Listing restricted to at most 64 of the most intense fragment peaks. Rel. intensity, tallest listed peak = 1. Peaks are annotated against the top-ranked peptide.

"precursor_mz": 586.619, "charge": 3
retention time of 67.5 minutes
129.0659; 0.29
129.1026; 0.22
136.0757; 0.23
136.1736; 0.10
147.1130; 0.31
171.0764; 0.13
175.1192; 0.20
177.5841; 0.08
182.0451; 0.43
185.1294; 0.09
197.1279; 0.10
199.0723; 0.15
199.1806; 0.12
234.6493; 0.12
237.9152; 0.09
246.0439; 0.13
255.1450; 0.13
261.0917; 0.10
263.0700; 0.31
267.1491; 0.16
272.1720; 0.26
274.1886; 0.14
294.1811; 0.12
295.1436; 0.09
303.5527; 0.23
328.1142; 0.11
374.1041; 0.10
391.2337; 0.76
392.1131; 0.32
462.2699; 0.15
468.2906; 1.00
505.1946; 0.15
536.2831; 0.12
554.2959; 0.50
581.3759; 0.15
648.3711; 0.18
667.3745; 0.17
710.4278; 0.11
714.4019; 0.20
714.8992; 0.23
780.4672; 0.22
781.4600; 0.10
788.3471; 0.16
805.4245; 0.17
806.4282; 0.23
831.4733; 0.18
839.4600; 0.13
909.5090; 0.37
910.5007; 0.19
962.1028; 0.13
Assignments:
* 175.1192 = y1
* 199.0723 = b2-NH3
* 234.6493 = y4 2+
* 255.1450 = y2-NH3
* 272.1720 = y2
* 294.1811 = internal PVP
* 468.2906 = y4
* 581.3759 = y5
* 710.4278 = y6
* 788.3471 = b8
* 839.4600 = y7
Suggested sequence: SQDSGIAEMEELPVPR (0.90)
Modified residues: none
Calculated monoisotopic mass: 1756.8302 Da
Cleavages seen: 7 of 15
Source protein: Phytanoyl-CoA hydroxylase interacting protein-like (PHYHIPL, Q32L96)
Organism: Bos taurus

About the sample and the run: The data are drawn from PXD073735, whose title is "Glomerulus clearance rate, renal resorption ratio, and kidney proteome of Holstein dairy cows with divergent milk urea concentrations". Source species: Bos taurus. The sample: strain: German Holstein; material: kidney cortex and medulla; medium: total mixed ration, 15% crude protein. The peptides result from digestion with trypsin. Instrument of acquisition: Q Exactive HF.